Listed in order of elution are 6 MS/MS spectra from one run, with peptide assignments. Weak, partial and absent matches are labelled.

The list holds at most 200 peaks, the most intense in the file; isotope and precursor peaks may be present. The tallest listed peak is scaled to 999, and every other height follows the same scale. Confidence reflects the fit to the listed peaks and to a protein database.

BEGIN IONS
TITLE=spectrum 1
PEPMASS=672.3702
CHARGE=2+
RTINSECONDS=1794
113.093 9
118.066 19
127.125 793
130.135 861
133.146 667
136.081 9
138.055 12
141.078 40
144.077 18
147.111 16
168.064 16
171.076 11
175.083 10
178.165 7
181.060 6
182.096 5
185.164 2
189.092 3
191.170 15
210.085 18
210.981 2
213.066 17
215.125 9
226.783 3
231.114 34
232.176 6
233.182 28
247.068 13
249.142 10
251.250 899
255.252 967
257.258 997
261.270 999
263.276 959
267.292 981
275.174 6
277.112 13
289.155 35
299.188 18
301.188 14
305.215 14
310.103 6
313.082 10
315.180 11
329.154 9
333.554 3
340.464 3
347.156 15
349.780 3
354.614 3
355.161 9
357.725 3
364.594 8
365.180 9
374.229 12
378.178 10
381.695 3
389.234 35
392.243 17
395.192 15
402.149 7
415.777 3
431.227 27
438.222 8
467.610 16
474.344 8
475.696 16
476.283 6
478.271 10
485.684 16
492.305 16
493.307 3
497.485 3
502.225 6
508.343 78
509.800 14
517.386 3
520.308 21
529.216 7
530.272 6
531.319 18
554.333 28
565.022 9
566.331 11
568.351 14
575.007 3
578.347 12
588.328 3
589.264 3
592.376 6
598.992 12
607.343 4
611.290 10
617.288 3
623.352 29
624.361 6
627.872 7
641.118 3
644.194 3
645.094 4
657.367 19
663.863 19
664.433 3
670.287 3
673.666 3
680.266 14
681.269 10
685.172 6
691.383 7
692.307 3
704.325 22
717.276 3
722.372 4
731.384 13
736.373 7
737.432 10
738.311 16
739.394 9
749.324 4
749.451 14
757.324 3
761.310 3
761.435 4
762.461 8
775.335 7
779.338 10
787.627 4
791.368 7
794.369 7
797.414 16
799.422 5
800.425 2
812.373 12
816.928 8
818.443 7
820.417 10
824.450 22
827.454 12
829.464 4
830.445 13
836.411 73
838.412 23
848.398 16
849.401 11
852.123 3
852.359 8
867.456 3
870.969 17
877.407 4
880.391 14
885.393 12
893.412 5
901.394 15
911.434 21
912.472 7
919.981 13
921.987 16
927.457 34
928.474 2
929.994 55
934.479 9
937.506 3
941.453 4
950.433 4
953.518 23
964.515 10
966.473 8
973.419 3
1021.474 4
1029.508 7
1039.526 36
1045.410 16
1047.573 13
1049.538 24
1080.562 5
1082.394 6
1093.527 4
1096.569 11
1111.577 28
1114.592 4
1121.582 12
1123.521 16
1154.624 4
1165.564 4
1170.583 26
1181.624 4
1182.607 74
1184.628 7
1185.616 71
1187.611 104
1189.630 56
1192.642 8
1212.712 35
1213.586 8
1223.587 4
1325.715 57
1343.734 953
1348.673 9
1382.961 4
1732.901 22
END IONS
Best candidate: [+304.2071]-SQSNDGK[+304.2071], probability 75%
Fragment ions: 508.343 [y2 +GK[+304.2071]] | 824.450 [y5 +SND] | 392.243 [b1 +[+304.2071]-S] | 520.308 [b2 +Q] | 607.343 [b3 +S] | 836.411 [b5 +ND] | 663.863 [parent-NH3++] | 305.215 [intact tag] | 127.125 [tag reporter] | 130.135 [tag reporter] | 133.146 [tag reporter]

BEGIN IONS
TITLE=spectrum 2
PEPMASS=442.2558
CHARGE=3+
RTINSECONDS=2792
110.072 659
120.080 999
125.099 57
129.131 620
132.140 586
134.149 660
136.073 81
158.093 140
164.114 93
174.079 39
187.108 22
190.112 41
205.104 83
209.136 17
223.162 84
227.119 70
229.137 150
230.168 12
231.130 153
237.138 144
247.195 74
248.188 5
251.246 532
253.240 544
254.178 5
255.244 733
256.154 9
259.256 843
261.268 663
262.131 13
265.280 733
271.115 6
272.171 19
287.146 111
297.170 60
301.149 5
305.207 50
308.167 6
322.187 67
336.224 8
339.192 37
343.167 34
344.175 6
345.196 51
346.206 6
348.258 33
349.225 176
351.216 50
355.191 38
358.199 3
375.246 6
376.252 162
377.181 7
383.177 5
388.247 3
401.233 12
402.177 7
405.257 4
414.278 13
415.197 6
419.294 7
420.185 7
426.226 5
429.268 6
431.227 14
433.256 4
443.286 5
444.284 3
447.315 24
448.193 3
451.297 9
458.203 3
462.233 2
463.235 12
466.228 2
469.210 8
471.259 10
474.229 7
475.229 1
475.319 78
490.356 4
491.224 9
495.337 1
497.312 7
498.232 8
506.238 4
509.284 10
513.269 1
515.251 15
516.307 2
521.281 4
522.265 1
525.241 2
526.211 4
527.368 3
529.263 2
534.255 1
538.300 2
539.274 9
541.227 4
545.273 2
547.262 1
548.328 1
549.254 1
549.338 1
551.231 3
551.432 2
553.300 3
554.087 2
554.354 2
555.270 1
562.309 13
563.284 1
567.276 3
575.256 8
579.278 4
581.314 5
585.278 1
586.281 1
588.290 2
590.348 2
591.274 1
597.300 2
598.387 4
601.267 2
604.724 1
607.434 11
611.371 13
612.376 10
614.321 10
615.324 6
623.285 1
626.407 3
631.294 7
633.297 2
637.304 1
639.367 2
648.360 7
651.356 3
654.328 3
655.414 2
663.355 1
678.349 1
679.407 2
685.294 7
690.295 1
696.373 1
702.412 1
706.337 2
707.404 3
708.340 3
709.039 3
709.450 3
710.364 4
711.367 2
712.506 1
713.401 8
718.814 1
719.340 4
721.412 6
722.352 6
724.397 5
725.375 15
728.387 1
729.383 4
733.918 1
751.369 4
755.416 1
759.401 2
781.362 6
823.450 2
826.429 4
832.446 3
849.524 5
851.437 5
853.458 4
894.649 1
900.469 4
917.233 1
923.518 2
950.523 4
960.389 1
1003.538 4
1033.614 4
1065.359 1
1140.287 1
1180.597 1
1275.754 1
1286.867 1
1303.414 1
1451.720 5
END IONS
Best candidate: [+304.2071]-AVHVVNEPR, probability 75%
Fragment ions: 272.171 [y2 +PR] | 515.251 [y4 +NE] | 614.321 [y5 +V] | 713.401 [y6 +V] | 376.252 [b1 +[+304.2071]-A] | 475.319 [b2 +V] | 158.093 [y1-NH3] | 498.232 [y4-NH3] | 597.300 [y5-NH3] | 696.373 [y6-NH3] | 832.446 [y7-H2O] | 348.258 [a1] | 110.072 [Imm-H] | 129.131 [tag reporter] | 132.140 [tag reporter] | 134.149 [tag reporter] | 615.324 [y5 iso1]

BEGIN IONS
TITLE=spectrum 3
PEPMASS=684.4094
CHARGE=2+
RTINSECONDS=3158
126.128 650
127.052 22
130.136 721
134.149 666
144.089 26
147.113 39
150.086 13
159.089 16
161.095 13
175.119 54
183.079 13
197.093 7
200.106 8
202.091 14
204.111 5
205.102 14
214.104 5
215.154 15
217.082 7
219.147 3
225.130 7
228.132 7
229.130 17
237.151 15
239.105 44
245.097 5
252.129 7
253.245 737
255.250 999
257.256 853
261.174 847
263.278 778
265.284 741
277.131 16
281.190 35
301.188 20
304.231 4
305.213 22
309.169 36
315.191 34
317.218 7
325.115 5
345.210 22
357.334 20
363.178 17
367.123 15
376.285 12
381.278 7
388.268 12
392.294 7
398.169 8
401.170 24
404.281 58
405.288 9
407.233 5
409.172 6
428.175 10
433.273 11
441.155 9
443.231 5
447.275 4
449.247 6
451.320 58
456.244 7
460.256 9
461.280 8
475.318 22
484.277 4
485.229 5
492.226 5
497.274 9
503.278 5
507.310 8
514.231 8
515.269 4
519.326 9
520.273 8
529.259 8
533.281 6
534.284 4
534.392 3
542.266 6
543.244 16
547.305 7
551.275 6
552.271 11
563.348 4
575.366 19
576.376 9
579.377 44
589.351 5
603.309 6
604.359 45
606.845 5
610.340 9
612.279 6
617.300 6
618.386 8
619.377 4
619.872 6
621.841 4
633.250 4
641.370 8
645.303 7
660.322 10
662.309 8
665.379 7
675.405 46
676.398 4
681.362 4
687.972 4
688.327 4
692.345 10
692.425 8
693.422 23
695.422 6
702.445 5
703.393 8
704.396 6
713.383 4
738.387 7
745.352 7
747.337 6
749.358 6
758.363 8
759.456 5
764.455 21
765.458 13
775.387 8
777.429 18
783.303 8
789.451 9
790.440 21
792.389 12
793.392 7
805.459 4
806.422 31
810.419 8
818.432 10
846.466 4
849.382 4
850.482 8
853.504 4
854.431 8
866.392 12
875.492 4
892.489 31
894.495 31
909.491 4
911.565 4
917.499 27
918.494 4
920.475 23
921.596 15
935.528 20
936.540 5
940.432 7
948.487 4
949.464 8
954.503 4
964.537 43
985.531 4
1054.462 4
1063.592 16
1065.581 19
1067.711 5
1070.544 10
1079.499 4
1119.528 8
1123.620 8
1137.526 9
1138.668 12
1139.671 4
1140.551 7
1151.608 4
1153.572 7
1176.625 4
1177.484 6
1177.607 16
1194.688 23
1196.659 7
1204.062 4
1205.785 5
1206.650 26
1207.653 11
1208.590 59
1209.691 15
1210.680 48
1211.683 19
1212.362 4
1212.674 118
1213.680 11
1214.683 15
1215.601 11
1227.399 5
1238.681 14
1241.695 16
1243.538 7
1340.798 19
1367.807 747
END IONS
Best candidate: [+304.2071]-VAEANQK[+304.2071], probability 90%
Calculated monoisotopic mass: 1366.8066 Da
Fragment ions: 451.320 [y1 +K[+304.2071]] | 579.377 [y2 +Q] | 693.422 [y3 +N] | 764.455 [y4 +A] | 964.537 [y6 +AE] | 404.281 [b1 +[+304.2071]-V] | 475.318 [b2 +A] | 604.359 [b3 +E] | 675.405 [b4 +A] | 789.451 [b5 +N] | 917.499 [b6 +Q] | 676.398 [y3-NH3] | 875.492 [y5-H2O] | 376.285 [a1] | 1367.807 [parent] | 305.213 [intact tag] | 126.128 [tag reporter] | 130.136 [tag reporter] | 134.149 [tag reporter] | 405.288 [b1 iso1] | 765.458 [y4 iso1]

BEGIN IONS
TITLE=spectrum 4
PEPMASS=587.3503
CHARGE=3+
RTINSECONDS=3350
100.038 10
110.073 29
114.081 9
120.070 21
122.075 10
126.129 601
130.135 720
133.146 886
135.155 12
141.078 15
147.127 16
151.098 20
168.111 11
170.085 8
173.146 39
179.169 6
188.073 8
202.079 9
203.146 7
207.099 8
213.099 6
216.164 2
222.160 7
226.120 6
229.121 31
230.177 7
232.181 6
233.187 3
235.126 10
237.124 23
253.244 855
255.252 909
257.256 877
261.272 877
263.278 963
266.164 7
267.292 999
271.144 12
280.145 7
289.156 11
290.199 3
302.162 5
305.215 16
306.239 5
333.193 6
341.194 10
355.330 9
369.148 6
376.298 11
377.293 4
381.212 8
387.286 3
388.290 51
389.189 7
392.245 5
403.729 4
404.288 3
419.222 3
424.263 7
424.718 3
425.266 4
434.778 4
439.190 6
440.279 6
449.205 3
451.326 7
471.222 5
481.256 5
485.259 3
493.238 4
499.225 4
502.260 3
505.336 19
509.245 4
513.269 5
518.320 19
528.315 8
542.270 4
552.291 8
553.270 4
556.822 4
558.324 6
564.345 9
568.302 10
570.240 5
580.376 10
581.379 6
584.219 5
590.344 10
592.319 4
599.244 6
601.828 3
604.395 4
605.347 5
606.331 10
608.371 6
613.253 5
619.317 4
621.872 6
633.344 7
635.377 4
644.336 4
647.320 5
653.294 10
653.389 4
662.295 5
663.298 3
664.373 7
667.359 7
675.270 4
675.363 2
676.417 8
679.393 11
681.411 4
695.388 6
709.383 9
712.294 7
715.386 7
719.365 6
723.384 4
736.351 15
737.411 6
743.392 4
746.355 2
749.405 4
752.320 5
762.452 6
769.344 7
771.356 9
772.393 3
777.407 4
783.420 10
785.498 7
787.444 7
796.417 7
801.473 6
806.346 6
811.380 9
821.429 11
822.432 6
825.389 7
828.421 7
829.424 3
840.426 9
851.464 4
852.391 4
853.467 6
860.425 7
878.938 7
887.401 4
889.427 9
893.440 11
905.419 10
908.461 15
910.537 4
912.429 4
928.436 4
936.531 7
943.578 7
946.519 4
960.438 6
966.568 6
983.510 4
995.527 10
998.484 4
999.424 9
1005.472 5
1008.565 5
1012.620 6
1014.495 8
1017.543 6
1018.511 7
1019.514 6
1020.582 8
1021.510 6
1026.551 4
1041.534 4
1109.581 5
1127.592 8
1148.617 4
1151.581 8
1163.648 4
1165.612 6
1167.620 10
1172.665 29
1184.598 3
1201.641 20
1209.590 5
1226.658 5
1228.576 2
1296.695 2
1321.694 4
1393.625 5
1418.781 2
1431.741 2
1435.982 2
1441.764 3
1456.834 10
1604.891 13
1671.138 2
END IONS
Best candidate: [+304.2071]-VNDK[+304.2071]DEK[+304.2071], probability 60%
Fragment ions: 451.326 [y1 +K[+304.2071]] | 695.388 [y3 +DE] | 564.345 [y4++ +K[+304.2071]] | 621.872 [y5++ +D] | 404.288 [b1 +[+304.2071]-V] | 518.320 [b2 +N] | 633.344 [b3 +D] | 1163.648 [b5-NH3] | 605.347 [a3] | 305.215 [intact tag] | 126.129 [tag reporter] | 130.135 [tag reporter] | 133.146 [tag reporter] | 135.155 [tag reporter]

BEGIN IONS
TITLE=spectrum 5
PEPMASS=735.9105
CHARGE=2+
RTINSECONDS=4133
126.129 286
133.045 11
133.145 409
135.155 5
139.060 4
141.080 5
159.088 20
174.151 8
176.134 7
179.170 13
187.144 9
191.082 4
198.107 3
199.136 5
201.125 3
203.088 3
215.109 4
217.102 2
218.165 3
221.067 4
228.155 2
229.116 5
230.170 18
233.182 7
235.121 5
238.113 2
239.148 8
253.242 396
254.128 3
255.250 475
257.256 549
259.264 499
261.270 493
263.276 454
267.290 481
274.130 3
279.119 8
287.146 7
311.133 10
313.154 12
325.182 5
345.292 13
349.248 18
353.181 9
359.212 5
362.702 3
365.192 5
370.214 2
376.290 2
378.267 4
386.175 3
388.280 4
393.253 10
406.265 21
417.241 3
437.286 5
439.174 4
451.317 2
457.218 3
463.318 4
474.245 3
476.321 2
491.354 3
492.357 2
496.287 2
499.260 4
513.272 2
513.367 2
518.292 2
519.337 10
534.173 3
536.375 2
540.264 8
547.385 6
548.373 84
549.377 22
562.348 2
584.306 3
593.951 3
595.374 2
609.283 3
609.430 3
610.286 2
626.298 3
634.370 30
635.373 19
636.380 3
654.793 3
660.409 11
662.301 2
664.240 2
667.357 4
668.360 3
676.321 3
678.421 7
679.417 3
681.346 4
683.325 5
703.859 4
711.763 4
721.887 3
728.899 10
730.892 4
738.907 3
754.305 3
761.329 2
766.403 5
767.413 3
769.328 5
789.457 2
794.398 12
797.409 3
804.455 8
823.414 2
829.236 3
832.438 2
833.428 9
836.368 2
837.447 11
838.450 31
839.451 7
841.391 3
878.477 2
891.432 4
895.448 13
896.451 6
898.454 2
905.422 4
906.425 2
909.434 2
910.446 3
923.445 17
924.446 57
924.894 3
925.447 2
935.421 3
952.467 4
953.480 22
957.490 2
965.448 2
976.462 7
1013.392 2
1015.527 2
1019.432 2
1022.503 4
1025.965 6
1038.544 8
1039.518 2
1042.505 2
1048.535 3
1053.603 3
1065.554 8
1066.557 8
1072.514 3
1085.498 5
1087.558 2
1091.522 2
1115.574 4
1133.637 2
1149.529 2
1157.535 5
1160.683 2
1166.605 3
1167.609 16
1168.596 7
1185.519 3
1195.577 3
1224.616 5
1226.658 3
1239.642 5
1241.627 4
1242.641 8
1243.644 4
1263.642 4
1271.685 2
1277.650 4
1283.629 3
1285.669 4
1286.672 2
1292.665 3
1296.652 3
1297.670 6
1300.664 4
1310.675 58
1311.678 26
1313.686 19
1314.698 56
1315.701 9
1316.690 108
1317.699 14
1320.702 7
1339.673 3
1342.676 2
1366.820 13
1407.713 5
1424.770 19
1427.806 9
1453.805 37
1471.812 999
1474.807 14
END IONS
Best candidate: [+304.2071]-TLDC[+57.0215]EPK[+304.2071], probability 90%
Calculated monoisotopic mass: 1469.8045 Da
Fragment ions: 451.317 [y1 +K[+304.2071]] | 548.373 [y2 +P] | 837.447 [y4 +C[+57.0215]E] | 952.467 [y5 +D] | 1065.554 [y6 +L] | 406.265 [b1 +[+304.2071]-T] | 519.337 [b2 +L] | 634.370 [b3 +D] | 794.398 [b4 +C[+57.0215]] | 923.445 [b5 +E] | 1048.535 [y6-NH3] | 905.422 [b5-H2O] | 378.267 [a1] | 491.354 [a2] | 766.403 [a4] | 895.448 [a5] | 126.129 [tag reporter] | 133.145 [tag reporter] | 135.155 [tag reporter] | 549.377 [y2 iso1] | 635.373 [b3 iso1] | 636.380 [b3 iso2] | 767.413 [a4 iso1] | 896.451 [a5 iso1] | 906.425 [b5-H2O iso1] | 1066.557 [y6 iso1]

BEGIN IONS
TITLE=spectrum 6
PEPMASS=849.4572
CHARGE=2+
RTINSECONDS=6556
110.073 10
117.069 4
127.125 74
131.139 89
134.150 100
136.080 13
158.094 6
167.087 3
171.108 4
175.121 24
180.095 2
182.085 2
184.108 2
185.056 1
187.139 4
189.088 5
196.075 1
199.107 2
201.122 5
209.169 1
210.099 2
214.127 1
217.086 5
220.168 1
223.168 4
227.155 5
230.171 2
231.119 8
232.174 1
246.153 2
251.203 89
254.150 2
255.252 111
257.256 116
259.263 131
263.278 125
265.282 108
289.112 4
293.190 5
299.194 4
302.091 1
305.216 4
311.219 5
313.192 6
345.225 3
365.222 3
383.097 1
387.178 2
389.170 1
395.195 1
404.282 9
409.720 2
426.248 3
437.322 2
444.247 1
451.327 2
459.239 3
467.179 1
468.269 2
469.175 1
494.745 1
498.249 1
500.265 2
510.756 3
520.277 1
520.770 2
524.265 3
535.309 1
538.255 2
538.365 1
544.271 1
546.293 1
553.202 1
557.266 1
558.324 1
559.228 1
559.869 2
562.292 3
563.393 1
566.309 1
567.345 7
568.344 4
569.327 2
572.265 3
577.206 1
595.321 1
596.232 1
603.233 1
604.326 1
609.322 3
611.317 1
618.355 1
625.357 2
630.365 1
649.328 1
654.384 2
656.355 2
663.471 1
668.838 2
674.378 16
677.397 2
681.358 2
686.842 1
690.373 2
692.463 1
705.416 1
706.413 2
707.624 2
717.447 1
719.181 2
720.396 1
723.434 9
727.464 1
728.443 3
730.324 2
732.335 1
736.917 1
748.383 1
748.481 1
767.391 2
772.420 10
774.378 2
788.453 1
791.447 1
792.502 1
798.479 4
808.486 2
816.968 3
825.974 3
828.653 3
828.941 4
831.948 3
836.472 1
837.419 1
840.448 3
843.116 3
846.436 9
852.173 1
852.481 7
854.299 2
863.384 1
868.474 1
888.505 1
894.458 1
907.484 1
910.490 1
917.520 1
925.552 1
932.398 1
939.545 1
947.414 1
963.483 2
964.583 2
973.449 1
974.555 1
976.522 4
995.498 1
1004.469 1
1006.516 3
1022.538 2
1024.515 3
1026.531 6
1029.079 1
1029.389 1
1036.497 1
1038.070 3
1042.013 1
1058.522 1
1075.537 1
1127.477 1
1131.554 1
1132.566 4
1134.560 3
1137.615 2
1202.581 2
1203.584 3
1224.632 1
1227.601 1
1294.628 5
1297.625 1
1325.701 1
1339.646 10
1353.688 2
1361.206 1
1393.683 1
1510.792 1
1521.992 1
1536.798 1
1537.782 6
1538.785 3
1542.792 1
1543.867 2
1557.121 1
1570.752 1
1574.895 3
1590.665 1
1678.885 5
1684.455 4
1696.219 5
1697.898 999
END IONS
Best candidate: [+304.2071]-VYGVEGDLSEVAR, probability 60%
Fragment ions: 175.121 [y1 +R] | 246.153 [y2 +A] | 345.225 [y3 +V] | 674.378 [y6 +LSE] | 846.436 [y8 +GD] | 1131.554 [y11 +GVE] | 1294.628 [y12 +Y] | 404.282 [b1 +[+304.2071]-V] | 567.345 [b2 +Y] | 723.434 [b4 +GV] | 852.481 [b5 +E] | 1024.515 [b7 +GD] | 1137.615 [b8 +L] | 1224.632 [b9 +S] | 1353.688 [b10 +E] | 158.094 [y1-NH3] | 544.271 [y5-NH3] | 705.416 [b4-H2O] | 1006.516 [b7-H2O] | 840.448 [parent-H2O++] | 1697.898 [parent] | 305.216 [intact tag] | 127.125 [tag reporter] | 131.139 [tag reporter] | 134.150 [tag reporter] | 568.344 [b2 iso1]

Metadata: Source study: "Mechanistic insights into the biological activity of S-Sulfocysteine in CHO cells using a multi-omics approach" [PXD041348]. Biological source: Cricetulus griseus. Sample details: run type: fraction series; strain: CHO-K1 GS; material: cells; extract: tryptic peptides, high pH reversed-phase fraction; fraction: fraction 2. Digestion was done with trypsin. MS/MS acquired on timsTOF Pro.